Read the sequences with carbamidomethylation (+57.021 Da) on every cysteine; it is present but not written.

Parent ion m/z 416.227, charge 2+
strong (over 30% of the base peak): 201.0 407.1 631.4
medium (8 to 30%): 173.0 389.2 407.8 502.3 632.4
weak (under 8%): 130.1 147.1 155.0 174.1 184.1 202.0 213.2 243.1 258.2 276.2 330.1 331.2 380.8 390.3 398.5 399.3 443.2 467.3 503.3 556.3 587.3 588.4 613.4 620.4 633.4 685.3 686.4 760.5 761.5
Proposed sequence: AEEILEK
Confidence: 90%
Formula: C36H62N8O14 | Matched intensity: 85% | Precursor neutral mass: 830.439 Da | Residues whose order the peaks leave open: none
Annotated peaks: 147.1 [y1+], 173.0 [a2+], 201.0 [b2+], 276.2 [y2+], 330.1 [b3+], 380.8 [y6++], 389.2 [y3+], 390.3 [y3+ isotope], 407.1 [prec-H2O++], 443.2 [b4+], 502.3 [y4+], 503.3 [y4+ isotope], 556.3 [b5+], 613.4 [y5-H2O+], 631.4 [y5+], 632.4 [y5+ isotope], 685.3 [b6+], 686.4 [b6+ isotope], 760.5 [y6+], 761.5 [y6+ isotope]

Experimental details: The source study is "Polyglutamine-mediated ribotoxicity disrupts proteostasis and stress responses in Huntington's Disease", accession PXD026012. Organisms in this study: Homo sapiens and Mus musculus. The sample: method: CID, ion trap MS/MS peak list (MaxQuant). Peptides were generated by digestion with trypsin. Fragment m/z values are accurate only to about 0.5.